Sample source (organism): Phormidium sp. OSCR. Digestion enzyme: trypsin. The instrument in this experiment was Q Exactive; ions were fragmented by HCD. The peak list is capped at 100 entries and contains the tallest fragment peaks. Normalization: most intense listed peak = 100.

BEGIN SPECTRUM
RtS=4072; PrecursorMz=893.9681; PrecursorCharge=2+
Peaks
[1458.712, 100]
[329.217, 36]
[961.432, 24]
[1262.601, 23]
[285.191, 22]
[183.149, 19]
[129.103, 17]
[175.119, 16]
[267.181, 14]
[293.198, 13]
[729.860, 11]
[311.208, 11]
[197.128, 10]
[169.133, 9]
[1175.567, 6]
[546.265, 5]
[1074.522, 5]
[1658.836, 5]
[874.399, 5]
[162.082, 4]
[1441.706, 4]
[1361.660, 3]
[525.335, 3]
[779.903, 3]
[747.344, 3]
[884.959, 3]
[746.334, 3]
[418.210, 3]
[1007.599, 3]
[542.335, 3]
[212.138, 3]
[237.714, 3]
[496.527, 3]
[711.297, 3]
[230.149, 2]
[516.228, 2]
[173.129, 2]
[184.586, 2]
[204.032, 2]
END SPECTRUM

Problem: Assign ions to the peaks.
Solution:
m/z 175.119: y1
m/z 418.210: y3
m/z 546.265: y4
m/z 746.334: y6
m/z 874.399: y7
m/z 961.432: y8
m/z 1074.522: y9
m/z 1175.567: y10
m/z 1262.601: y11
m/z 1361.660: y12
m/z 1458.712: y13
m/z 729.860: y13²⁺
m/z 1658.836: y15
m/z 230.149: b2
m/z 329.217: b3
m/z 525.335: b5
m/z 1441.706: y13-NH3
m/z 212.138: b2-H2O
m/z 311.208: b3-H2O
m/z 884.959: prec-H2O²⁺
m/z 169.133: internal VP-CO
m/z 197.128: internal VP

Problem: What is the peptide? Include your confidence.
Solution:
#1 KTVPVSTISQAEQQDR	very strong, 99%

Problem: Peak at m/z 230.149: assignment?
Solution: At m/z 230.149 the ion is b2, which denotes the first 2 residues (KT), charge 1+.

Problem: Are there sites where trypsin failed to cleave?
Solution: 1, C-terminal to K1.

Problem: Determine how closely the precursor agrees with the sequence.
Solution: The deviation from the calculated m/z of 893.9683 is -0.2 ppm.